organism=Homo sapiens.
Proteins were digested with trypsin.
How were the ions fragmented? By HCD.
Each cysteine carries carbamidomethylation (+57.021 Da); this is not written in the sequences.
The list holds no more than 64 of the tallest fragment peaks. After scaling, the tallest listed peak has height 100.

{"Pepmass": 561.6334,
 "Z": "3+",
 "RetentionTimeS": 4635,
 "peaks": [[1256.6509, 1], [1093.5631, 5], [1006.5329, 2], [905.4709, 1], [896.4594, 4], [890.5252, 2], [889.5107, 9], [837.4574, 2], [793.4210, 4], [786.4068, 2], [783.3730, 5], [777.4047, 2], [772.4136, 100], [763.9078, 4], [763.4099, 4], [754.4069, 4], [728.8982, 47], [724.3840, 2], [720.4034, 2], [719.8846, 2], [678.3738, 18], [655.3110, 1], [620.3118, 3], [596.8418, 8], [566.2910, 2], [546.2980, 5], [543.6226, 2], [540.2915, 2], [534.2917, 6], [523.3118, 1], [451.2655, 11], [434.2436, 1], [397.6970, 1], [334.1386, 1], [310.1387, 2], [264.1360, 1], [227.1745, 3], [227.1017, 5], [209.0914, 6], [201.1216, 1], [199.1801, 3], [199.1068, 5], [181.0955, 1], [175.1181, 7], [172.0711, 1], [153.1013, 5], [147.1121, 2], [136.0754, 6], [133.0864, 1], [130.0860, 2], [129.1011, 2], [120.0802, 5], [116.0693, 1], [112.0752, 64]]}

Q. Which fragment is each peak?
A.
  175.12 y1+
  451.27 y3+
  566.29 y4+
  889.51 y7+
  523.31 y8++
  596.84 y9++
  678.37 y10++
  728.90 y11++
  772.41 y12++
  227.10 b2+
  397.70 b6++
  763.41 y12-H2O++
  763.91 y12-NH3++
  209.09 b2-H2O+
  310.14 b3-H2O+
  112.08 a1+
  199.11 a2+
  199.18 int. IL-CO
  227.17 int. IL
  120.08 F immonium
  136.08 Y immonium

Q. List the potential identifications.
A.
- (+42.01)-PSTYFRPILDYLR	high

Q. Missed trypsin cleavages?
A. Missed cleavages: none.

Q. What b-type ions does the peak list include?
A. b2 and b6.